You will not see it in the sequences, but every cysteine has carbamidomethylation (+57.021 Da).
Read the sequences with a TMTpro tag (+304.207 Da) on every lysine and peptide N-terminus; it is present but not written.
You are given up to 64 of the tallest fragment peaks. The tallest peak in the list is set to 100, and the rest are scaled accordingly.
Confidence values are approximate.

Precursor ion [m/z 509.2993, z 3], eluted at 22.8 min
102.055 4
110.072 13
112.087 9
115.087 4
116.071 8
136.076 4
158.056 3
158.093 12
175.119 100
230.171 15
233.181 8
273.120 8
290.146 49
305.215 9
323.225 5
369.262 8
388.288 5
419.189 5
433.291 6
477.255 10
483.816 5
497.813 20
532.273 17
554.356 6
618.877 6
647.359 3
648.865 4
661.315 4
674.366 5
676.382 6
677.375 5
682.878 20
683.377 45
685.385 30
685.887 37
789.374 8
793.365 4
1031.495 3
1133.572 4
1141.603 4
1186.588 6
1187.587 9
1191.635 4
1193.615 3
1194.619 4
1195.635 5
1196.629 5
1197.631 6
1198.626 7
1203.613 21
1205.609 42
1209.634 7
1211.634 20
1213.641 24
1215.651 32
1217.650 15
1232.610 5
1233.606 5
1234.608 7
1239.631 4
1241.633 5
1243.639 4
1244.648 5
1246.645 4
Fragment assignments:
- y1, 175.119
- y2, 290.146
- y3, 419.189
- y4, 532.273
- y5, 661.315
- y6, 789.374
- b1++, 369.262
- b2++, 433.291
- b3++, 497.813
- b4++, 554.356
- b5++, 618.877
- y1-NH3, 158.093
- y2-NH3, 273.120
- imm E, 102.055
- imm R-NH3, 112.087
- tag ion, 305.215
Likeliest peptide: KQEIEDR
Est. probability: 90%
Next best: KQELEDR, 10%
Modified residues: only the fixed ones
Calculated monoisotopic mass: 1524.8757 Da
Mass error: +0.2 ppm
Intensity explained: 35%
Bonds covered: 6 of 6

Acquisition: Digestion was done with trypsin. Which fragmentation method? HCD.